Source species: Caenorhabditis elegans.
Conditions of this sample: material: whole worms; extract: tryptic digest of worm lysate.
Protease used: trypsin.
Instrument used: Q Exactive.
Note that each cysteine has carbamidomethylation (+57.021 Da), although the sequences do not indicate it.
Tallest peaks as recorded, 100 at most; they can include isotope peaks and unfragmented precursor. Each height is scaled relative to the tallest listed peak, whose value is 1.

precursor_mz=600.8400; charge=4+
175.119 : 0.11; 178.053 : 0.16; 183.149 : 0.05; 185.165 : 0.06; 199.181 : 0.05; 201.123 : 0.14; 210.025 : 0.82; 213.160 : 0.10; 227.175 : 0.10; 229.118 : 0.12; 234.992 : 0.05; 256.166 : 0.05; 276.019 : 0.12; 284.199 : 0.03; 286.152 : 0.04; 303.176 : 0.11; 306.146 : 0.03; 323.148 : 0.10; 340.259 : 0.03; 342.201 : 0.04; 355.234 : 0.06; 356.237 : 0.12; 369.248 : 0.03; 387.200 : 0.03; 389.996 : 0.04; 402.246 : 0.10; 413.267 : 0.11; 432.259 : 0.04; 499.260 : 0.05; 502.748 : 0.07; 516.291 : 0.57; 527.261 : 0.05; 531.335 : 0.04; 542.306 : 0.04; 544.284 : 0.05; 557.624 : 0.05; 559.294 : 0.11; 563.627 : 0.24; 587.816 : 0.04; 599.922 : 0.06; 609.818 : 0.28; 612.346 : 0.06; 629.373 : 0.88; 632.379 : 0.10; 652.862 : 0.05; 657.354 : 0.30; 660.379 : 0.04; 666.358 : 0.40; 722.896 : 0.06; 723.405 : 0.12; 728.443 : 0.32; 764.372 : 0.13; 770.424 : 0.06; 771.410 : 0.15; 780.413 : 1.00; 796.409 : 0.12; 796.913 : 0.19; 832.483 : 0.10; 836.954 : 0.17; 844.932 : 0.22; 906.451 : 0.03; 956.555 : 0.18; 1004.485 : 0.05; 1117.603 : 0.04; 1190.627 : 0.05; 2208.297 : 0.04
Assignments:
* 175.12 = y1
* 185.17 = internal-LV-CO
* 199.18 = internal-LI-CO
* 201.12 = internal-SL
* 213.16 = internal-LV
* 227.18 = internal-LI
* 229.12 = internal-DL
* 286.15 = y2-NH3
* 303.18 = y2
* 323.15 = internal-HAN
* 342.20 = internal-LID
* 402.25 = y3
* 499.26 = y4-NH3
* 502.75 = b9++
* 516.29 = y4
* 559.29 = b10++
* 609.82 = b11++
* 612.35 = y5-NH3
* 629.37 = y5
* 657.35 = b12-H2O++
* 666.36 = b12++
* 722.90 = b13++
* 728.44 = y6
* 771.41 = b14-H2O++
* 780.41 = b14++
* 836.95 = b15++
* 956.56 = y8
* 1004.49 = b9
Best candidate: KTSLHHANDLTLIDLVLNVQR
P(correct): 0.99
Next best: none in contention
Elemental formula: C105H178N32O32; Intensity explained: 61%; Backbone bonds with an ion: 12 of 20; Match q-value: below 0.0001; From protein: Protein tfg-1 (tfg-1, Q9U1W1); Taxon: Caenorhabditis elegans; Order not fixed by the main ion series: K1-D9